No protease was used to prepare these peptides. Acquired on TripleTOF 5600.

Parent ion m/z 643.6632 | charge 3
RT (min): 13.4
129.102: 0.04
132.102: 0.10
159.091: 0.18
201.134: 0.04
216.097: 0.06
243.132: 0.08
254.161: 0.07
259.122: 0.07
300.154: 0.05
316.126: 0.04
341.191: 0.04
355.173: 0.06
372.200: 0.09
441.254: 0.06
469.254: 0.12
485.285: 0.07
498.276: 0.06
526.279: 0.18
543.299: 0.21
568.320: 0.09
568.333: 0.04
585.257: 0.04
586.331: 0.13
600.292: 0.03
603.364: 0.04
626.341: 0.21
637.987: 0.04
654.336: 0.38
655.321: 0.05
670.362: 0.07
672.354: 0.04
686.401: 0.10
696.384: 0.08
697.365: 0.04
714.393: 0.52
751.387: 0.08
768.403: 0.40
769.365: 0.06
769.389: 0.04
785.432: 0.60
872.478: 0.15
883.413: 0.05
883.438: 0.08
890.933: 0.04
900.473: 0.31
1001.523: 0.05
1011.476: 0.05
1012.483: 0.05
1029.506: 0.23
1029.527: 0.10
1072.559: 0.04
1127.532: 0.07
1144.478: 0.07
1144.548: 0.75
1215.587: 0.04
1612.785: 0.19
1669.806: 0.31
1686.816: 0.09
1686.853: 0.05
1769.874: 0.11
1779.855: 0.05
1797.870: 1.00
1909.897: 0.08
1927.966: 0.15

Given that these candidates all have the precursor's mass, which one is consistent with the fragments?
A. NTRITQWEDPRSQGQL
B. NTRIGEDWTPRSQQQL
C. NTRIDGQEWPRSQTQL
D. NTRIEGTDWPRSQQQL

Answer: A, NTRITQWEDPRSQGQL. The matched b and y ions number 14 for A, 6 for B, 8 for C and 6 for D.

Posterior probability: 99%
Fragment ions:
* 132.102 = y1
* 159.091 = imm. W
* 216.097 = b2
* 243.132 = y2-NH3
* 254.161 = internal PR
* 300.154 = y3-NH3
* 316.126 = internal WE
* 341.191 = internal PRS
* 355.173 = b3-NH3
* 372.200 = b3
* 469.254 = internal PRSQ
* 485.285 = b4
* 526.279 = internal PRSQG
* 568.320 = b5-H2O
* 586.331 = b5
* 637.987 = prec-NH3+++
* 654.336 = internal PRSQGQ
* 670.362 = y6-H2O
* 686.401 = a6
* 696.384 = b6-H2O
* 697.365 = b6-NH3
* 714.393 = b6
* 768.403 = y7-NH3
* 785.432 = y7
* 872.478 = a7
* 883.438 = b7-NH3
* 890.933 = b15-NH3++
* 900.473 = b7
* 1001.523 = a8
* 1012.483 = b8-NH3
* 1029.506 = b8
* 1127.532 = b9-NH3
* 1144.548 = b9
* 1215.587 = y10
* 1612.785 = b13
* 1669.806 = b14
* 1769.874 = a15
* 1779.855 = b15-H2O
* 1797.870 = b15